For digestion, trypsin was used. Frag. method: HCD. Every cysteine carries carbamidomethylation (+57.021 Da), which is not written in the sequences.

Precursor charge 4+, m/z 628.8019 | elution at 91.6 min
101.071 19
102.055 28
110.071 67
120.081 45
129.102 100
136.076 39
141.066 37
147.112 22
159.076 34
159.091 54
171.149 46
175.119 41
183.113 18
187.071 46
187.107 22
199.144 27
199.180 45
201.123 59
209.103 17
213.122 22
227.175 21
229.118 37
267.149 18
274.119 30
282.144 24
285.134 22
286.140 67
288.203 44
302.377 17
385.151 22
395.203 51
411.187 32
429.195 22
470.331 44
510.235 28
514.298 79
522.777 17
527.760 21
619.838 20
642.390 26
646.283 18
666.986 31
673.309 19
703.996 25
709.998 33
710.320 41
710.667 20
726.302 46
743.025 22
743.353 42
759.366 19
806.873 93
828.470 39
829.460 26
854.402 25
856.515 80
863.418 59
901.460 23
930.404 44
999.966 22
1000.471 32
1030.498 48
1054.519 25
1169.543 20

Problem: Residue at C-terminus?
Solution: Arginine, symbol R.

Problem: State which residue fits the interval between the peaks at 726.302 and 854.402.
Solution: Here the gap is 128.100, a match for lysine (K) with its residue mass of 128.095.

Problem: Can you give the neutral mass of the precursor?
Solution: Computed: 2511.178 Da. Method: (m/z − 1.00728) × 4.

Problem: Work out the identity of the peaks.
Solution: y1 = 175.119 | y3 = 395.203 | y4 = 510.235 | y6 = 726.302 | y7 = 854.402 | y9 = 1054.519 | y9++ = 527.760 | y10 = 1169.543 | y14++ = 806.873 | y15++ = 863.418 | y17++ = 999.966 | y17+++ = 666.986 | y18+++ = 709.998 | y19+++ = 743.025 | b2 = 187.071 | b3 = 286.140 | a2 = 159.076 | imm. E = 102.055 | imm. Y = 136.076 | imm. W = 159.091 | y19+++ M+1 = 743.353 | y17++ M+1 = 1000.471

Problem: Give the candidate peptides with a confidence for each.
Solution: ADVVESWIGEKEN[Deamidated]SLKTDDYGR (confident)